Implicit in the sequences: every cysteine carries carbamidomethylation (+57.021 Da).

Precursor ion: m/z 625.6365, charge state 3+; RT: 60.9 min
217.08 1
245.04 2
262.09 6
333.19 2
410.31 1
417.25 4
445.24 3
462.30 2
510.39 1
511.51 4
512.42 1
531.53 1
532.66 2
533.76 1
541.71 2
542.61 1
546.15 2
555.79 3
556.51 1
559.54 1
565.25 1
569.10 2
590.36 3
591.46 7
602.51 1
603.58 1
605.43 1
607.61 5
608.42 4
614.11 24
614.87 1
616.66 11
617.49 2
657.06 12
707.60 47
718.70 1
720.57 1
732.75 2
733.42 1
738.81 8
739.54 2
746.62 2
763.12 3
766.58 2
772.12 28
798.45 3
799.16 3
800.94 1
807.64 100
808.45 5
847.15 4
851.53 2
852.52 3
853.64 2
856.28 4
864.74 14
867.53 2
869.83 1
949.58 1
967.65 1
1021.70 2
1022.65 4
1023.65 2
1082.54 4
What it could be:
  FNAETMAYQTDKGTGIK (firm, 99%)
Modified residues: none | Theoretical neutral mass: 1873.8880 Da | Explained intensity: 60% | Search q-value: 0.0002 | Source protein: Haloacid dehalogenase-like hydrolase (NWMN_2054, A0A0H3K9Q4) | Location: 199-215 | Protein's organism: Staphylococcus aureus | Neutral mass: 1873.888 Da | Residues the ladder does not order: F1-N2, Y8-K17
Explained peaks:
y15²⁺	807.64
y13²⁺	707.60
y14²⁺	772.12
y16²⁺ or b16²⁺	864.74
y12²⁺	657.06
y11²⁺	591.46
b2	262.09
y15-H2O²⁺	798.45
y10²⁺	555.79
b4-NH3	445.24

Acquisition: The material is from Staphylococcus aureus subsp. aureus str. Newman. Digested with trypsin. Peptides were fragmented with CID. The fragment scans are low resolution (about ±0.5 m/z).